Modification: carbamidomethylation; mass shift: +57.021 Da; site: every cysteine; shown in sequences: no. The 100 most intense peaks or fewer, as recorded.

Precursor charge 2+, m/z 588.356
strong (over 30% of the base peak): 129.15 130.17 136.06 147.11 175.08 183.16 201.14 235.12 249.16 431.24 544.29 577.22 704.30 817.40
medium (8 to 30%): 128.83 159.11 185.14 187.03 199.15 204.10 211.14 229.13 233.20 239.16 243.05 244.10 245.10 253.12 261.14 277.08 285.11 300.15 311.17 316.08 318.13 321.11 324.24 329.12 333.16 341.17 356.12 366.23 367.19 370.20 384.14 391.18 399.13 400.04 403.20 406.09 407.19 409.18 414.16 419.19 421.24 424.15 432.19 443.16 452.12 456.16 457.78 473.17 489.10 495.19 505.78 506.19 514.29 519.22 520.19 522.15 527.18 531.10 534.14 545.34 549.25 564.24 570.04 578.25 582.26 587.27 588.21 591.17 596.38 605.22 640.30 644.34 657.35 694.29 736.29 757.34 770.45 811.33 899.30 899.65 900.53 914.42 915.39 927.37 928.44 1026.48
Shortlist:
1. LYELIILGNK - 99%
Formula: C56H94N12O15 | Theoretical neutral mass: 1174.6962 Da | Matched intensity: 24% | Bond coverage: 8 of 9
Ion assignments: 147.11 y1, 261.14 y2, 318.13 y3, 431.24 y4, 544.29 y5, 657.35 y6, 770.45 y7, 899.65 y8, 277.08 b2, 406.09 b3, 519.22 b4, 129.15 y1-H2O, 244.10 y2-NH3, 300.15 y3-H2O, 414.16 y4-NH3, 249.16 a2, 136.06 immonium Y, 545.34 y5 isotope

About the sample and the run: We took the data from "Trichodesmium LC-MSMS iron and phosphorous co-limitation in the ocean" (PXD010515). The specimen is from Trichodesmium erythraeum IMS101. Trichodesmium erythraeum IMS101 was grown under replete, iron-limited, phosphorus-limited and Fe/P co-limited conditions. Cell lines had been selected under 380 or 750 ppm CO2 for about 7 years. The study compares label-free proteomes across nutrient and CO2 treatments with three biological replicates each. Digestion: trypsin. Which instrument? Orbitrap Fusion. Low-resolution MS/MS; allow 0.5 m/z on fragment masses.